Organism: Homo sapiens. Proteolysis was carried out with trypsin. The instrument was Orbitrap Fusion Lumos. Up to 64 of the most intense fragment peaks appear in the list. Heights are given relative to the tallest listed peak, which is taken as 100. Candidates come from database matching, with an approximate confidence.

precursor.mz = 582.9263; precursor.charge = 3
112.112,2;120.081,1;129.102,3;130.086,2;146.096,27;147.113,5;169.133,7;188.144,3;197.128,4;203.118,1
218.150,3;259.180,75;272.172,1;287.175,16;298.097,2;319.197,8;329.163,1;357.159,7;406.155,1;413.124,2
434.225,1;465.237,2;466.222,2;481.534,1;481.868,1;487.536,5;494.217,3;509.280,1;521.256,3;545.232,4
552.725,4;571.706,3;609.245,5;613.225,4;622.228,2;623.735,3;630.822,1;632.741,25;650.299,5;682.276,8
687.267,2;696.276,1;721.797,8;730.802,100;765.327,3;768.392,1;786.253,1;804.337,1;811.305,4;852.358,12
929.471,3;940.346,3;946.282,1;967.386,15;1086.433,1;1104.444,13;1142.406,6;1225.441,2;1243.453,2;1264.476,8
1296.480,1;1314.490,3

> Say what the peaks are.
y1+ +K = 147.113, y2+ +A = 218.150, y3+ +T = 319.197, y4+ +D = 434.225, y5+ +S = 521.256, y6+ +E = 650.299, y7+ +D = 765.327, y8+ +S = 852.358, y9+ +D = 967.386, y10+ +H = 1104.444, y10++ = 552.725, y11+ +C(cam) = 1264.476, y11++ = 632.741, y12++ +V = 682.276, y13++ +P = 730.802, y13+++ = 487.536, y14++ +F = 804.337, b2+ +(+26)-LF = 287.175, y1-H2O+ = 129.102, y1-NH3+ = 130.086, y10-H2O+ = 1086.433, y11-H2O++ = 623.735, y13-H2O++ = 721.797, a1+ = 112.112, a2+ = 259.180, int PV-CO = 169.133, int PV = 197.128, int C(cam)H = 298.097, int PVC(cam) = 357.159, int C(cam)HD = 413.124, int PVC(cam)H = 494.217, int PVC(cam)HD = 609.245, int PVC(cam)HDS = 696.276, imm F = 120.081

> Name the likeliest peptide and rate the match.
(+26)-LFPVC(cam)HDSDESDTAK (85%) / other (15%)